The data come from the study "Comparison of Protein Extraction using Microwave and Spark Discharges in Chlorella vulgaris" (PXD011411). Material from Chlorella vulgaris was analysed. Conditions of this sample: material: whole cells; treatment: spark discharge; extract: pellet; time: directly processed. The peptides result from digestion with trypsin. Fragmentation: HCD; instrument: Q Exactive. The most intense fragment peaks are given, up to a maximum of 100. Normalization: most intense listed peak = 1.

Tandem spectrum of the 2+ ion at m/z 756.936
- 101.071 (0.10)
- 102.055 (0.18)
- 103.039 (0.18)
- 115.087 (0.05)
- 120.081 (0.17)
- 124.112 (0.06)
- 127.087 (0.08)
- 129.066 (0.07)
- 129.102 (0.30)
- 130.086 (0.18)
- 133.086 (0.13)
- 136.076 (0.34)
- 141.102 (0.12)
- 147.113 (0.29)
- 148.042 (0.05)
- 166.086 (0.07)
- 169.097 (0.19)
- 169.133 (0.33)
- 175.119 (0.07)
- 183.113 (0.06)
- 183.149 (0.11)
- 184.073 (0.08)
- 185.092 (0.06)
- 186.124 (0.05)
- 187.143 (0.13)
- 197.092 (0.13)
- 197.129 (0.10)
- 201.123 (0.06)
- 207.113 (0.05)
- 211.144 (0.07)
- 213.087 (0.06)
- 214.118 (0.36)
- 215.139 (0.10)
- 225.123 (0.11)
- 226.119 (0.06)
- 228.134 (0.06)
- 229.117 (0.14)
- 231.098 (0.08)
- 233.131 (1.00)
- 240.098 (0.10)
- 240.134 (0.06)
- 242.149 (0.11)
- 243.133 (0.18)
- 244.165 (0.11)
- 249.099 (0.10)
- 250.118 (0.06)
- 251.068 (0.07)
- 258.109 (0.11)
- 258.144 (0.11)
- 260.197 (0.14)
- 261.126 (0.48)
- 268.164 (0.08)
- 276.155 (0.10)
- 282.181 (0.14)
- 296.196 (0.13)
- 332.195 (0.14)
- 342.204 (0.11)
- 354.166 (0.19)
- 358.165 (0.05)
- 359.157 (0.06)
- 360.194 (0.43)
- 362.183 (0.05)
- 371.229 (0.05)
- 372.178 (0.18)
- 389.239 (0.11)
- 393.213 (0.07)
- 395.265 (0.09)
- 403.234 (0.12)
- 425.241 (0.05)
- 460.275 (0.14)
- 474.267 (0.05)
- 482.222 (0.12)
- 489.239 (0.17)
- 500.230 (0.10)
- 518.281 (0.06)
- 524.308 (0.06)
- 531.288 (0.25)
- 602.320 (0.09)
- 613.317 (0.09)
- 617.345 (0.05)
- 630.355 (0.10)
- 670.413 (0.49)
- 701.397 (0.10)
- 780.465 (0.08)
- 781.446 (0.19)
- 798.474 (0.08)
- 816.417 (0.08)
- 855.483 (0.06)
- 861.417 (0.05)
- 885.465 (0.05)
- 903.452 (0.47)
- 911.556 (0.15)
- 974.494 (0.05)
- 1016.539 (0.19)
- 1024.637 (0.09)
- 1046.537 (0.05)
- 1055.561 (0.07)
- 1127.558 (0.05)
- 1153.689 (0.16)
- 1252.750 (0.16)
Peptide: M[+15.9949]IVELIQPIAIEK
Est. probability: 0.99
Molecular formula: C69H121N15O20S; Calculated monoisotopic mass: 1511.8633 Da; Bonds covered: 10 of 12; Protein: Elongation factor Tu, chloroplastic (tufA, P56292); Location: 374-386; Organism: Chlorella vulgaris; Precursor neutral mass: 1511.857 Da; Stretches of unproven order: M1-I2, P8-I9
Assigned peaks: imm(Q) at 101.071 | imm(E) at 102.055 | y1-H2O at 129.102 | y1-NH3 at 130.086 | y1 at 147.113 | b2-CH4SO at 197.129 | a2 at 233.131 | y2-H2O at 258.144 | b2 at 261.126 | y2 at 276.155 | int PIA at 282.181 | b3-CH4SO at 296.196 | int IVE at 342.204 | b3 at 360.194 | y3-H2O at 371.229 | y3 at 389.239 | int PIAI at 395.265 | b4-CH4SO at 425.241 | y4 at 460.275 | b4 at 489.239 | int PIAIE at 524.308 | b5 at 602.320 | y6 at 670.413 | y7-H2O at 780.465 | y7-NH3 at 781.446 | y7 at 798.474 | y8 at 911.556 | y9 at 1024.637 | y10 at 1153.689 | y11 at 1252.750